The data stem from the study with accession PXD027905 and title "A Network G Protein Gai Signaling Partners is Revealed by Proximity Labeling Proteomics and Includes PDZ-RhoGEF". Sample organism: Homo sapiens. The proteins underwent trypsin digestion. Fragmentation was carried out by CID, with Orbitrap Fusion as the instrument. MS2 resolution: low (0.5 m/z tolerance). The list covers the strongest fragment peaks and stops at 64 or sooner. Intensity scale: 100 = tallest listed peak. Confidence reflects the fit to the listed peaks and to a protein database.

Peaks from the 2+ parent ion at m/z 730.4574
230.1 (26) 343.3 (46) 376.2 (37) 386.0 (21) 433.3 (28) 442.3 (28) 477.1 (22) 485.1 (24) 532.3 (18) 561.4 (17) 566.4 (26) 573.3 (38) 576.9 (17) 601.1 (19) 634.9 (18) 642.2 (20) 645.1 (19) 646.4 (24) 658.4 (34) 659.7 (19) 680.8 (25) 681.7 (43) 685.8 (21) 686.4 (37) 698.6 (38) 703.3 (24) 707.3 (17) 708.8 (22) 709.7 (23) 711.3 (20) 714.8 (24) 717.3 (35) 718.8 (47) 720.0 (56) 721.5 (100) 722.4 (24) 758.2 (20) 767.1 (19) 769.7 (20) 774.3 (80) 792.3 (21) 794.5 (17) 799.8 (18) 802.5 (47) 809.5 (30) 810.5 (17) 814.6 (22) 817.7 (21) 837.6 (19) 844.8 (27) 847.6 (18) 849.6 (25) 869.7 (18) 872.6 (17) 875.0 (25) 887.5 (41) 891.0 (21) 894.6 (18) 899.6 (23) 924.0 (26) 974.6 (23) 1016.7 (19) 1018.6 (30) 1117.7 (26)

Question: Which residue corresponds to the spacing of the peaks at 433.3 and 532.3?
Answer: Taking the difference yields 99.0, in agreement with valine (V), residue mass 99.1.

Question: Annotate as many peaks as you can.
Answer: b1 at 343.3, y1 at 376.2, y2 at 433.3, b2 at 442.3, y3 at 532.3, b3 at 573.3, y5 at 646.4, a4 at 658.4, b4 at 686.4, y6 at 717.3, precursor-H2O^2+ at 721.5, y7 at 774.3, b6 at 814.6, y8 at 887.5, y9 at 1018.6, y10 at 1117.7

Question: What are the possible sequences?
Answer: [TMT6plex]-LVMLGAGGVGK[TMT6plex]
Certainty: secure, 99%
Runners-up: none in contention

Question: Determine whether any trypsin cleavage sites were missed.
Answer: Zero.

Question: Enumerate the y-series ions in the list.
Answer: y1, y2, y3, y5, y6, y7, y8, y9 and y10.

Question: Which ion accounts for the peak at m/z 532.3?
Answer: The m/z 532.3 peak is y3, meaning the last 3 residues (VGK), charge 1+.